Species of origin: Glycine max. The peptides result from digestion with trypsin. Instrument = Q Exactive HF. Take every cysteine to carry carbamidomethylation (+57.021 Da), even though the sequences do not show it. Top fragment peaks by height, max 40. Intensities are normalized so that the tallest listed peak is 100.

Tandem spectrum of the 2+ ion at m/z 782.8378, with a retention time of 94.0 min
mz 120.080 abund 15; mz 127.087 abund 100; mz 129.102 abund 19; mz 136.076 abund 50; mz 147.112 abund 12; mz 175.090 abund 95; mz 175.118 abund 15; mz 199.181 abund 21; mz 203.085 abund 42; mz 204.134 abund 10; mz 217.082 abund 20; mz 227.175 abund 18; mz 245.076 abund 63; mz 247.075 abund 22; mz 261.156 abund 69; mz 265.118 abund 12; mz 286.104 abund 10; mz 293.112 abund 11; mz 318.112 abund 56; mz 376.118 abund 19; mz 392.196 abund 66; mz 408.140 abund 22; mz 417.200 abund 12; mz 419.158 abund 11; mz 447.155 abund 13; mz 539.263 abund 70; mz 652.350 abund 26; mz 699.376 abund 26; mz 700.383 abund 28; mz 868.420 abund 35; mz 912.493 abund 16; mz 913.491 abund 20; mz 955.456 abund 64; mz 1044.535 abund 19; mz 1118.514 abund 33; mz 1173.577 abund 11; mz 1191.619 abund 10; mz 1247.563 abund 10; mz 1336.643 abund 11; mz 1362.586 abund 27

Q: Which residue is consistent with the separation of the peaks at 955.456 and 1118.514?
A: Taking the difference yields 163.058, in agreement with tyrosine (Y), residue mass 163.063.

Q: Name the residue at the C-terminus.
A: K = lysine.

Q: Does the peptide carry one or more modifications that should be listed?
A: No modifications to list.

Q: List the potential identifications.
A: AMDEYSSEIFMGGK, probability 0.99

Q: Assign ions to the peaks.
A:
mz,ion
147.112,y1
204.134,y2
261.156,y3
392.196,y4
539.263,y5
652.350,y6
868.420,y8
955.456,y9
1118.514,y10
1247.563,y11
1362.586,y12
203.085,b2
318.112,b3
447.155,b4
129.102,y1-H2O
175.090,a2
419.158,a4
217.082,internal-SE
245.076,internal-DE
247.075,internal-MD
265.118,internal-EY-CO
293.112,internal-EY
376.118,internal-MDE
408.140,internal-DEY
417.200,internal-SSEI
120.080,immonium F
136.076,immonium Y

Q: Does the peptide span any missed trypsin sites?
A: The peptide contains none.

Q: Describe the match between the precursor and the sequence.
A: We calculate m/z 782.8365, so the error is +1.6 ppm.

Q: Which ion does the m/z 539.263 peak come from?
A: m/z 539.263 is y5: the last 5 residues (FMGGK), charge 1+.